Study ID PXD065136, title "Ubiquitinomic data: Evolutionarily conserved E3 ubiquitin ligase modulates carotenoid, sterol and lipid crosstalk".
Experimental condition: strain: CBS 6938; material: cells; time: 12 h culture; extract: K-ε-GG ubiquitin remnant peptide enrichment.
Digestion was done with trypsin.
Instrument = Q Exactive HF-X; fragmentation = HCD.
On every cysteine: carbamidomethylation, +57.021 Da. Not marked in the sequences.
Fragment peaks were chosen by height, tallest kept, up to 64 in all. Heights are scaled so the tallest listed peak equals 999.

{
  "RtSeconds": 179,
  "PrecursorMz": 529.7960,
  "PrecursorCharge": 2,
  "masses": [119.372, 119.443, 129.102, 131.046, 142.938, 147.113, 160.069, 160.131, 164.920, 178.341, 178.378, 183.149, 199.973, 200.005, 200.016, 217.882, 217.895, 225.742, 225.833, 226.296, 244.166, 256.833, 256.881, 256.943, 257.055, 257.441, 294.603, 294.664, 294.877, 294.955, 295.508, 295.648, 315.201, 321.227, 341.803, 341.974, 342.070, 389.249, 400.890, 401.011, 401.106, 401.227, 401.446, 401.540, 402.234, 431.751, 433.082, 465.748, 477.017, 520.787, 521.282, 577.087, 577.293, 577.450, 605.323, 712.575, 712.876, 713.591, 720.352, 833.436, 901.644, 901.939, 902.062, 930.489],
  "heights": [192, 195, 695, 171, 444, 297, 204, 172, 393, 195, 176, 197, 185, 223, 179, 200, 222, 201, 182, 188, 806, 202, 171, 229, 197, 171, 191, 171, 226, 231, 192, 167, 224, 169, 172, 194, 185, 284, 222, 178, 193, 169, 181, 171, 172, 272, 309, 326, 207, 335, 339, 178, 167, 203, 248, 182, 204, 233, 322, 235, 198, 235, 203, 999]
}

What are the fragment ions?
y1 = 147.113, y2 = 389.249, y4 = 605.323, y5 = 720.352, y6 = 833.436, y7 = 930.489, y7(2+) = 465.748, y1-H2O = 129.102, b3-H2O = 321.227, parent-H2O(2+) = 520.787, parent-NH3(2+) = 521.282

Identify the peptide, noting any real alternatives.
KPLDSEK[+114.0429]K [0.95]

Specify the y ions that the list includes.
y1, y2, y4, y5, y6 and y7.

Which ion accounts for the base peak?
m/z 930.489, ion y7, the last 7 residues (PLDSEKK), charge 1+.